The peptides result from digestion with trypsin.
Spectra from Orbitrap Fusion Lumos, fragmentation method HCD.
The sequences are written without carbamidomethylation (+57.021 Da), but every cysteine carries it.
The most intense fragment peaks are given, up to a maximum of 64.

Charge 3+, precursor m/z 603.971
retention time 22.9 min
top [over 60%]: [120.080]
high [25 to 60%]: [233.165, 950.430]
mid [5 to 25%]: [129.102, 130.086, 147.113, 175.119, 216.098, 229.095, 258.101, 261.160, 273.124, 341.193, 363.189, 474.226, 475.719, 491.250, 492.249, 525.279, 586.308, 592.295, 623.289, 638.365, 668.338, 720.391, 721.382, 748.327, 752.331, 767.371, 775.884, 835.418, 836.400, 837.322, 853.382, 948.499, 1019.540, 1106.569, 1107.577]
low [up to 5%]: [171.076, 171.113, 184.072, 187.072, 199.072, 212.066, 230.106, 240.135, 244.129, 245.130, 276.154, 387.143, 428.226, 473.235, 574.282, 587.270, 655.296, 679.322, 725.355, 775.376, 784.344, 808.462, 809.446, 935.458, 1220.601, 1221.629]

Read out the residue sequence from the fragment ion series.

Precursor m/z = 603.971, charge = 3+, neutral mass = 1808.891 Da.

Series: y; read from: C-terminus; start: water plus a proton (19.018):
y1 147.113: +128.095 = K
y2 276.154: +129.041 = E
y3 363.189: +87.035 = S
y4 491.250: +128.061 = Q
y5 592.295: +101.045 = T
y6 720.391: +128.096 = K
y7 835.418: +115.027 = D
y8 948.499: +113.081 = L/I
y9 1019.540: +71.041 = A
y10 1106.569: +87.029 = S
y11 1220.601: +114.032 = N
MH+ exceeds the last y ion by 589.30, corresponding to an unassigned stretch

Partial sequence: [589.30]NSALDKTQSEK. Each L may be isoleucine.

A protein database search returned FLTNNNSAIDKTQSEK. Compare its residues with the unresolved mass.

- FLTNN: calculated 589.286, observed 589.30
Peptide mass: 1808.890 Da (calculated).

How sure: confident
Annotation: imm F (120.080), a2 (233.165), y1-H2O (129.102), y7 (835.418), y5 (592.295), y8 (948.499), y1 (147.113), y9 (1019.540), y3 (363.189), b2 (261.160), int TN (216.098), y6 (720.391), y10 iso1 (1107.577), int NN (229.095), y10 (1106.569), y1-NH3 (130.086), y4 (491.250), y4-NH3 (474.226), y14²⁺ (775.376), y4-H2O (473.235), y2 (276.154), y5-H2O (574.282), int DK (244.129), y11 (1220.601)